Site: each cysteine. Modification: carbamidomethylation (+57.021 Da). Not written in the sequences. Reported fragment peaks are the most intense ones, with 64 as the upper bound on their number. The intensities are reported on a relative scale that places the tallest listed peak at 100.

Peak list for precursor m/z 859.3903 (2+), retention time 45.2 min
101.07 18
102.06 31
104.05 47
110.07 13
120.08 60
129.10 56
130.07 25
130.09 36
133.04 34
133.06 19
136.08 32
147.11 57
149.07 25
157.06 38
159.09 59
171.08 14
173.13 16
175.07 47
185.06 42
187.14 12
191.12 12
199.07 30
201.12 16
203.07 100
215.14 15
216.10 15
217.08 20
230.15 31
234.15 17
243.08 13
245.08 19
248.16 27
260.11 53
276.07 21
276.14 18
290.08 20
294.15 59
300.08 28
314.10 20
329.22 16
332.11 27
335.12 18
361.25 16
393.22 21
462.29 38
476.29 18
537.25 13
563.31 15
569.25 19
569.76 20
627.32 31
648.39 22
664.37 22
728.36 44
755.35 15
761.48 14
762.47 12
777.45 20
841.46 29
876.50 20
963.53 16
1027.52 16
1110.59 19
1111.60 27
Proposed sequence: SDESGNTWLTSFVM[Oxidation]K (high)
Formula: C74H112N18O27S; Theoretical neutral mass: 1716.7665 Da; Mass error: -0.3 ppm; Explained intensity: 52%; Cleavages seen: 8 of 14; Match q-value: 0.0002; Protein match: Alpha-2-macroglobulin isoform X1 (LOC106597686, A0ABM3FAW5); Residues: 1044-1058; Order not shown by the fragments: S1-D2, S4-T7, W8-L9, S11-F12
Ions assigned: 102.06 is imm. E, 104.05 is imm. M, 120.08 is imm. F, 129.10 is y1-H2O, 130.09 is y1-NH3, 147.11 is y1, 159.09 is imm. W, 175.07 is a2, 185.06 is b2-H2O, 203.07 is b2, 230.15 is y2-CH4SO, 276.14 is y2-H2O, 294.15 is y2, 314.10 is b3-H2O, 329.22 is y3-CH4SO, 332.11 is b3, 393.22 is y3, 476.29 is y4-CH4SO, 563.31 is y5-CH4SO, 627.32 is y5, 664.37 is y6-CH4SO, 728.36 is y6, 777.45 is y7-CH4SO, 963.53 is y8-CH4SO, 1027.52 is y8

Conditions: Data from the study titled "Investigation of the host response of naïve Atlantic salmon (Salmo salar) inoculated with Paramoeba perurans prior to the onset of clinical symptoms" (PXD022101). Sample organism: Salmo salar. Naive Atlantic salmon were challenged with the amoeba Paramoeba perurans, the cause of amoebic gill disease, and gill and serum were sampled from unchallenged controls and at 2, 3, 4, 7, 9, 11 and 14 days post-inoculation (four fish per timepoint). Label-free proteomics compared each timepoint with naive controls to characterise the early host immune response. This deposit holds serum runs only. Sample conditions: material: blood serum. enzyme=trypsin. How were the spectra acquired? On Q Exactive, using HCD.